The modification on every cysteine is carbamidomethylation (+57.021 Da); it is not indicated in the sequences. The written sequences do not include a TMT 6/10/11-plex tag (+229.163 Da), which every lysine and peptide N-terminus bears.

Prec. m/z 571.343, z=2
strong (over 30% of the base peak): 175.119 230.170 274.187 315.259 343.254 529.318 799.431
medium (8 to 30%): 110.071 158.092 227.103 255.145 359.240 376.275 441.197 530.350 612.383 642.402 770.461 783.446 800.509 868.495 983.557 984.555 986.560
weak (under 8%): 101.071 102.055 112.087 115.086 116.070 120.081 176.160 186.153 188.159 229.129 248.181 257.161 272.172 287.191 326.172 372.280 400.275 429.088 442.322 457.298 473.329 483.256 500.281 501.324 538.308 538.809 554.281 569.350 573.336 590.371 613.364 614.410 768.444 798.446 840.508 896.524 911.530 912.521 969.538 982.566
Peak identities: y1 +R (175.119); y2 +V (274.187); y4 +PE (500.281); y5 +I (613.364); b1 +G (287.191); b2 +I (400.275); b3 +E (529.318); b4 +I (642.402); b6 +PE (868.495); y1-NH3 (158.092); y2-NH3 (257.161); y4-NH3 (483.256); a2 (372.280); a3 (501.324); a4 (614.410); PEV internal (326.172); E immonium (102.055); R-NH3 immonium (112.087); cleaved tag (230.170)
Candidate peptides:
#1 GIEIPEVR (fair, 75%)

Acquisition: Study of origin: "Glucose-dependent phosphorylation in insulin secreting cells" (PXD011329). Sampled organism(s): Rattus norvegicus. Experimental condition: strain: INS-1E; material: cell lysate; medium: Krebs-Ringer bicarbonate HEPES buffer; multiplexed conditions: high glucose 16.7 mM and low glucose 2.5 mM at 5, 30 and 60 min. The protease used was trypsin. The instrument was LTQ Orbitrap Elite.